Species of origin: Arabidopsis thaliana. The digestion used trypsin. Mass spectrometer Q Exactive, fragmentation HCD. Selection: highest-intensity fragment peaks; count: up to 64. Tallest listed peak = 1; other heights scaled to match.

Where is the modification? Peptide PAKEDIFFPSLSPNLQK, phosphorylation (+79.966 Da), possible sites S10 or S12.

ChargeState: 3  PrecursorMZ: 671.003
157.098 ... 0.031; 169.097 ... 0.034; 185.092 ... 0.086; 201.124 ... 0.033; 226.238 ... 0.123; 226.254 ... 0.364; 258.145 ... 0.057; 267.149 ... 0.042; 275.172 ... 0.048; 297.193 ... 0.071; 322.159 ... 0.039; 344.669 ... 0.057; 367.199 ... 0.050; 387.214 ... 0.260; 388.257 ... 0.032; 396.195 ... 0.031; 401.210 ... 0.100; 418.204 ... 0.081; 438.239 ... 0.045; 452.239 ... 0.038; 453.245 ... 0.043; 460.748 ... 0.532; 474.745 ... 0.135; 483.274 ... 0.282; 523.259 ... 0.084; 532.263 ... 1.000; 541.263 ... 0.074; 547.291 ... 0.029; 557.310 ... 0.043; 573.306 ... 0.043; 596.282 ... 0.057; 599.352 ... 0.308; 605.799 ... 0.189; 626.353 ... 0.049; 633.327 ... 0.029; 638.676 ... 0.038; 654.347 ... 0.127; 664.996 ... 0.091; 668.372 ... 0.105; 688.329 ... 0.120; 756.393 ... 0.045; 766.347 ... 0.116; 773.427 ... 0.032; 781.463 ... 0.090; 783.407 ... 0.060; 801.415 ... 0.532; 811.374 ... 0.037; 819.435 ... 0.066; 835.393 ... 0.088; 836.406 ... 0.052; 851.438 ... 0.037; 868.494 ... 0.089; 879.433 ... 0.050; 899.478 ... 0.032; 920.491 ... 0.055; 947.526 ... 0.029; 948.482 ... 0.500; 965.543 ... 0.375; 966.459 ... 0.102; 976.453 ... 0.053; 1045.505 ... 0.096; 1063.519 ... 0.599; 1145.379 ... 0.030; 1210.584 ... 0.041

Assigned site S12: PAKEDIFFPSLS[+79.9663]PNLQK. The signal assigned to y(6) at 766.347 and y(7) at 879.433 is compatible with S12 and not with S10.

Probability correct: 99%
Matched peaks:
ion	m/z
y(2)	275.17
y(3)	388.26
y(5)	599.35
y(6)	766.35
y(7)	879.43
y(8)	966.46
y(9)	1063.52
y(9)(2+)	532.26
y(10)	1210.58
y(10)(2+)	605.80
b(2)	169.10
b(3)	297.19
b(5)	541.26
b(6)	654.35
b(7)	801.42
b(7)(2+)	401.21
b(8)	948.48
b(8)(2+)	474.75
y(2)-NH3	258.15
y(6)-H3PO4	668.37
y(7)-H3PO4	781.46
y(8)-H3PO4	868.49
y(9)-H3PO4	965.54
y(9)-H2O	1045.51
y(9)-H3PO4(2+)	483.27
b(7)-H2O	783.41
a(6)	626.35
a(8)	920.49
parent-H2O(3+)	665.00
PS-CO internal	157.10
PS internal	185.09
SL internal	201.12
PNLQ internal	453.25
DIFF internal	523.26